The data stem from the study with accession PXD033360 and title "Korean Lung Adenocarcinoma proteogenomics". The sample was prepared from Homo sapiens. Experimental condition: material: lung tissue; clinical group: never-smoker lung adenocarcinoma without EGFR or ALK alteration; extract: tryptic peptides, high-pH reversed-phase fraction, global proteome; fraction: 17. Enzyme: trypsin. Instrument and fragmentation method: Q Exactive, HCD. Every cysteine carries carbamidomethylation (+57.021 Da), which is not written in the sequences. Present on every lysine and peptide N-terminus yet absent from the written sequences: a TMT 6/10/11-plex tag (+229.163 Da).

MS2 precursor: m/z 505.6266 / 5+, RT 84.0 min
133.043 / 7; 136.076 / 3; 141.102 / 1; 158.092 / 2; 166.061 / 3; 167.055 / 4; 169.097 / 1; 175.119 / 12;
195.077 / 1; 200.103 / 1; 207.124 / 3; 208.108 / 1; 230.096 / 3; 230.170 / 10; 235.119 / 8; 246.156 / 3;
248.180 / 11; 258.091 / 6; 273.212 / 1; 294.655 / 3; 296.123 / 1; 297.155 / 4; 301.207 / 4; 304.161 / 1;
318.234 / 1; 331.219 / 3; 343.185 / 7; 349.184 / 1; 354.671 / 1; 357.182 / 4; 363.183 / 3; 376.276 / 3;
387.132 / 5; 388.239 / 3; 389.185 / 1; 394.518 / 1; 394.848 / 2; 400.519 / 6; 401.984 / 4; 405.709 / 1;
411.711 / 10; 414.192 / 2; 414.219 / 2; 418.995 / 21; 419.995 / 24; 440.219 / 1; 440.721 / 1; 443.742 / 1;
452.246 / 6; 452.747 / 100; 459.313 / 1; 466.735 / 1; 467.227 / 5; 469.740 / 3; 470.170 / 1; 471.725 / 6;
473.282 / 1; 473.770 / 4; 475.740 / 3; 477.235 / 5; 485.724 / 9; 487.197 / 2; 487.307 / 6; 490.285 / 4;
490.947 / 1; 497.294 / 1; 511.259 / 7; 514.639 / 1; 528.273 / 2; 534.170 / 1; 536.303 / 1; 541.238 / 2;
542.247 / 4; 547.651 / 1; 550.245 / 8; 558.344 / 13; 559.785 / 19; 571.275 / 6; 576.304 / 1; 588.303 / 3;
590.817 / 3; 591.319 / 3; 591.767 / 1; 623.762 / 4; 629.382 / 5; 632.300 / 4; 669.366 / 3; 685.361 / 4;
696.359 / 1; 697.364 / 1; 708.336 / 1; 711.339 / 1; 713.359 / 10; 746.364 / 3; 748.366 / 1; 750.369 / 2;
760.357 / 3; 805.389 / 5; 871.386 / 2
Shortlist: {"AW[Dioxidation]GHPCEM[Oxidation]CPAQPHPCRR": "85%"}
Formula: C101[13C]4H159N34[15N]O30S4
Calculated mass: 2523.0979 Da
Share of listed intensity explained: 33%
Bonds covered: 14 of 17
Protein: Fibrillin-1 (FBN1, P35555)
Location: 216-233
Order not fixed by the main ion series: W2-H4, P15-C16
Fragment ions:
| m/z | ion |
|---|---|
| 559.785 | y9(2+) |
| 175.119 | y1 |
| 713.359 | b4 |
| 411.711 | y6(2+) |
| 230.170 | tag ion |
| 485.724 | b6(2+) |
| 550.245 | b7(2+) |
| 511.259 | y8(2+) |
| 133.043 | Imm-C(cam) |
| 571.275 | y4-NH3 |
| 467.227 | y7-NH3(2+) |
| 805.389 | y6-NH3 |
| 387.132 | int PCE |
| 357.182 | b4(2+) |
| 301.207 | b1 |
| 685.361 | a4 |
| 623.762 | b8(2+) |
| 297.155 | int PAQ |
| 588.303 | y4 |
| 475.740 | y7(2+) |
| 363.183 | y5(2+) |
| 294.655 | y4(2+) |
| 331.219 | y2 |
| 158.092 | y1-NH3 |
| 541.238 | b7-H2O(2+) |
| 414.192 | int PCR |
| 708.336 | y5-NH3 |
| 273.212 | a1 |
| 534.170 | int PCEM[Oxidation] |
| 405.709 | b5(2+) |
| 354.671 | y5-NH3(2+) |